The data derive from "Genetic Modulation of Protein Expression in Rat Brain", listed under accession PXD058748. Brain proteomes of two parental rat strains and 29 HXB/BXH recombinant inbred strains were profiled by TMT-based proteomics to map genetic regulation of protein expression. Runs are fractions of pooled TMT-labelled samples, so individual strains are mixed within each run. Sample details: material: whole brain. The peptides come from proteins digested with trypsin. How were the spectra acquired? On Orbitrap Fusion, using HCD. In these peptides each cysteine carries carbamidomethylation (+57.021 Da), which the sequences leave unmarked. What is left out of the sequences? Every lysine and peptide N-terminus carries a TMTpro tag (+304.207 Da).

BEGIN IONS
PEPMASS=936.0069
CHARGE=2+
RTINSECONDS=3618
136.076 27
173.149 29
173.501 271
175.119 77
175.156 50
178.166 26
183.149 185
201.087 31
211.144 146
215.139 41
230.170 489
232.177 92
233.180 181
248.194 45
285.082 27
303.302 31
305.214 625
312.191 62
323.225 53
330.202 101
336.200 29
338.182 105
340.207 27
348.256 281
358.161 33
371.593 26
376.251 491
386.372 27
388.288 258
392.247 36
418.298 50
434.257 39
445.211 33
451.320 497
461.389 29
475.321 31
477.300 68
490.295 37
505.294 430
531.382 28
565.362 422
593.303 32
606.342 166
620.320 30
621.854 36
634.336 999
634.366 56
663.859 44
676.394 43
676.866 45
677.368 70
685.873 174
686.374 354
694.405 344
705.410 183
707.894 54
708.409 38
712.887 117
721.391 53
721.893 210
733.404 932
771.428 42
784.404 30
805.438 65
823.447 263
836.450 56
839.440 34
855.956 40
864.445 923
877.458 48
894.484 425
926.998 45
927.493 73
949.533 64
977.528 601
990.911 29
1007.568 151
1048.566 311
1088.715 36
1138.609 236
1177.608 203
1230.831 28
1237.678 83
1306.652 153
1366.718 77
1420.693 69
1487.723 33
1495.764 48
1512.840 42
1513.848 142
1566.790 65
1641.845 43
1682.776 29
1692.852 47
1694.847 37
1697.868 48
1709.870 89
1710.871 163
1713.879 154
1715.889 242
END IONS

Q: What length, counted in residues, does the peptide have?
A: It has 11 residues.

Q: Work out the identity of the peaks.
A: y1 +K = 451.320, y2 +N = 565.362, y3 +E = 694.405, y4 +E = 823.447, y5 +A = 894.484, y6 +L = 1007.568, y7 +M = 1138.609, y8 +V = 1237.678, y9 +E = 1366.718, y10 +E = 1495.764, b1 +A = 376.251, b2 +E = 505.294, b3 +E = 634.336, b4 +V = 733.404, b5 +M = 864.445, b6 +L = 977.528, b7 +A = 1048.566, b8 +E = 1177.608, b9 +E = 1306.652, b10 +N = 1420.693, y3-H2O = 676.394, y4-H2O = 805.438, y5-NH3 = 877.458, a1 = 348.256, a2 = 477.300, a3 = 606.342, a4 = 705.410, a5 = 836.450, a6 = 949.533, precursor-H2O++ = 926.998, precursor-NH3++ = 927.493, int(AE) = 201.087, int(EEV) = 358.161, int(MLAE) = 445.211, cleaved tag = 305.214

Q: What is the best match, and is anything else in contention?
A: AEEVMLAEENK
Probability correct: 99%
Other contenders: none in contention

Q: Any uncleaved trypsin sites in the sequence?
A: No, none.